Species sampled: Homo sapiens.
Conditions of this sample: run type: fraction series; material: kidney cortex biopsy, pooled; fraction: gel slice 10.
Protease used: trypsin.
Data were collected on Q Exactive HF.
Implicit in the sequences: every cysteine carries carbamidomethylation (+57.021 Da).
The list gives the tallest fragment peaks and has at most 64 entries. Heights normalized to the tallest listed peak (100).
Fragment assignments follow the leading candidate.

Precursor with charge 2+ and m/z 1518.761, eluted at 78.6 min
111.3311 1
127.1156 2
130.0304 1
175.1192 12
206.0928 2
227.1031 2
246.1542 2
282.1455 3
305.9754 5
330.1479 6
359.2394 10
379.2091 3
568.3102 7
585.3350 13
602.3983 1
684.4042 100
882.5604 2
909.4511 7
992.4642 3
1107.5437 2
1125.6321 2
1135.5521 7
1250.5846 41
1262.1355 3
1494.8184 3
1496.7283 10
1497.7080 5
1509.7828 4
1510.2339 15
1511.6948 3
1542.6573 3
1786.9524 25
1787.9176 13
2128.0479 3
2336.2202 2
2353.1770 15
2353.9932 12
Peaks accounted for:
- 175.1192: y1
- 246.1542: y2
- 359.2394: y3
- 585.3350: y5
- 684.4042: y6
- 1125.6321: y11
- 1494.8184: y15
- 1786.9524: y17
- 2128.0479: y20
- 1262.1355: y24^2
- 282.1455: b3
- 909.4511: b9
- 1135.5521: b11
- 1250.5846: b12
- 568.3102: y5-NH3
- 1509.7828: prec-H2O^2
- 1510.2339: prec-NH3^2
- 227.1031: internal PE
- 330.1479: internal PMT
Proposed peptide: (ac)-AAPMTPAARPEDYEAALNAALADVPELAR
Confidence in the match: 90%
Modified residues: acetylation on the N-terminus | Calculated mass: 3035.5022 Da | Share of listed intensity explained: 76% | Backbone bonds with an ion: 12 of 28 | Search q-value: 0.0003